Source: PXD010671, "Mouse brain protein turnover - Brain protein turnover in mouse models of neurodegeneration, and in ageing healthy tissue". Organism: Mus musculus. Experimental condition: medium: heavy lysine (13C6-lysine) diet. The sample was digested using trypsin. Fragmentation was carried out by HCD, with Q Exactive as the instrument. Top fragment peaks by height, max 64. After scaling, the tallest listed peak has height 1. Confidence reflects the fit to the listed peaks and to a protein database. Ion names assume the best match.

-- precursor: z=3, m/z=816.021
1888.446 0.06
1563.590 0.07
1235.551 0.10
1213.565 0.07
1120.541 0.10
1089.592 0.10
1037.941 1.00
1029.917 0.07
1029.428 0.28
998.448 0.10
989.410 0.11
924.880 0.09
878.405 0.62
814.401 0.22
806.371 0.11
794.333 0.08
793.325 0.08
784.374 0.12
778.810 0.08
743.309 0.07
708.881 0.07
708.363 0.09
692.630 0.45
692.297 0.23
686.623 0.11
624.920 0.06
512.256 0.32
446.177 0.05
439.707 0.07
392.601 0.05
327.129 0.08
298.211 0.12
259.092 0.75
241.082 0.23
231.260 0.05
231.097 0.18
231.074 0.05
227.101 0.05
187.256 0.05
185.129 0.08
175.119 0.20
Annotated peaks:
- 175.12: y1
- 512.26: y4
- 998.45: y8
- 924.88: y15^2+
- 989.41: y16^2+
- 1037.94: y17^2+
- 692.30: y17^3+
- 259.09: b2
- 1029.43: y17-17^2+
- 241.08: b2-18
- 231.10: a2
- 227.10: int. PE
- 692.63: y17^3+ isotope
Match: EEIPEEELNEDVEEIDHAER + a sodium ion in place of a proton (+21.982 Da) (site open)
Reliability: 0.40
Alternatives: n/a
Measured neutral mass: 2445.041 Da